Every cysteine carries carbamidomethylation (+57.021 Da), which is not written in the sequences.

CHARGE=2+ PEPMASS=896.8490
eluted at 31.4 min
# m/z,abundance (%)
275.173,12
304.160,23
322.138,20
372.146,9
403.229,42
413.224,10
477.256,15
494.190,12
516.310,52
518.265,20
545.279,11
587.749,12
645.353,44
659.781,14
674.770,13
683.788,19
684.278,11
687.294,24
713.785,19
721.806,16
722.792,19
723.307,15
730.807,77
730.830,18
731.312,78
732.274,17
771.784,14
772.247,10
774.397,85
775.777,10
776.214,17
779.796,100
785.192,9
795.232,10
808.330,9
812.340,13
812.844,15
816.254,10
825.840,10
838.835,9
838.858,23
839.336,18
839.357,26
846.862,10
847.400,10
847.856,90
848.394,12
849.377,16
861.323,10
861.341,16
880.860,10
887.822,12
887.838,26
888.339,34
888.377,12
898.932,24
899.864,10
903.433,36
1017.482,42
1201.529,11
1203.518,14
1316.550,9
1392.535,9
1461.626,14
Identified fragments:
y2	304.160
b3	322.138
y3	403.229
b5	494.190
y4	516.310
y5	645.353
y12-H3PO4^2+	687.294
y13-H3PO4^2+	730.807
y13-H3PO4^2+ 13C	731.312
y6	774.397
b7	776.214
y13^2+	779.796
y14-H3PO4^2+	812.340
y14-H3PO4^2+ 13C	812.844
parent-H3PO4^2+	847.856
y14^2+	861.323
parent-H2O^2+	887.838
parent-NH3^2+	888.339
y7	903.433
y8	1017.482
y10-H3PO4	1201.529
y11-H3PO4	1316.550
Putative peptide: AYSGDS[+79.9663]DNEEELVER
Estimated confidence: almost certain, 99%
Mods: phosphorylation on S6
Molecular formula: C69H106N19O35P
Calculated monoisotopic mass: 1791.6836 Da
Precursor mass error: -0.1 ppm
Matched intensity: 60%
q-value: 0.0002
From protein: RNA-binding protein 5 (RBM5, P52756)
Protein's organism: Homo sapiens
Neutral mass: 1791.683 Da
Specificity: one end was not made by the enzyme

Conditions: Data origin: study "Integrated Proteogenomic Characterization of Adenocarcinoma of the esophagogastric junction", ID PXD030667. Sample species: Homo sapiens. The proteins had been digested by trypsin. The mass spectrometer was autoflex.